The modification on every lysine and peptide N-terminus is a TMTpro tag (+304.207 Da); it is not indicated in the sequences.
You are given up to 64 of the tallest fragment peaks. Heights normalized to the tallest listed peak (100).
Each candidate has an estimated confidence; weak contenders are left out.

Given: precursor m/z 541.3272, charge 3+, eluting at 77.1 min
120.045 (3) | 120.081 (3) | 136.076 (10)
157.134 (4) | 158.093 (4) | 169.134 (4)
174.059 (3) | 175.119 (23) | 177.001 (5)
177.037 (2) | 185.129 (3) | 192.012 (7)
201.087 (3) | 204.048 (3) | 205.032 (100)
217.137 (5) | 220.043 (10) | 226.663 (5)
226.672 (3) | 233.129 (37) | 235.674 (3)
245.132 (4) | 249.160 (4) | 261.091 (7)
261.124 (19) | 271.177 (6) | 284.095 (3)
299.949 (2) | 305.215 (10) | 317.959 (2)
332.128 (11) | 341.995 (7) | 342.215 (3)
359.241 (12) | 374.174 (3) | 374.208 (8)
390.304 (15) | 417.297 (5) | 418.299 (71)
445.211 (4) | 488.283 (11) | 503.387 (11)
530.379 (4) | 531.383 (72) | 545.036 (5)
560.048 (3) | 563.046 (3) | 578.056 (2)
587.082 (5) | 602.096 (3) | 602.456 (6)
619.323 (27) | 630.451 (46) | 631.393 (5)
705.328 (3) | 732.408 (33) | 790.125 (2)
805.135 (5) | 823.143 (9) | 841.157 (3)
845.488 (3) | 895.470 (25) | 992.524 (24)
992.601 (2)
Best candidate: LLVPYLMEAIR (prob. 99%)
Molecular formula: C70[13C]7H129N15[15N]2O18S
Monoisotopic mass: 1620.9598 Da
Backbone bonds with an ion: 9 of 10
Source protein: Hydroxyacyl-coenzyme A dehydrogenase, mitochondrial (HADH, Q16836)
Residues whose order the peaks leave open: A9-I10
Interpreted peaks: 136.076 is Y immonium, 157.134 is internal AI-CO, 158.093 is y1-NH3, 175.119 is y1, 185.129 is internal AI, 201.087 is internal EA, 217.137 is internal LM-CO, 233.129 is internal PY-CO, 245.132 is internal LM, 261.091 is internal ME, 261.124 is internal PY, 271.177 is y2-NH3, 305.215 is intact tag, 332.128 is internal MEA, 342.215 is y3-NH3, 359.241 is y3, 374.174 is internal LME, 374.208 is internal PYL, 390.304 is a1, 418.299 is b1, 445.211 is internal LMEA, 488.283 is y4, 503.387 is a2, 531.383 is b2, 602.456 is a3, 619.323 is y5, 630.451 is b3, 705.328 is internal PYLMEA, 732.408 is y6, 895.470 is y7, 992.524 is y8

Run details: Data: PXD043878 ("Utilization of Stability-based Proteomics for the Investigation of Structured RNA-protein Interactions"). The biological source of the sample is Homo sapiens. Recorded for this sample: strain: LNCaP; material: nuclear lysate. Digestion enzyme: trypsin. Fragmentation by HCD; spectra measured on Orbitrap Exploris 480.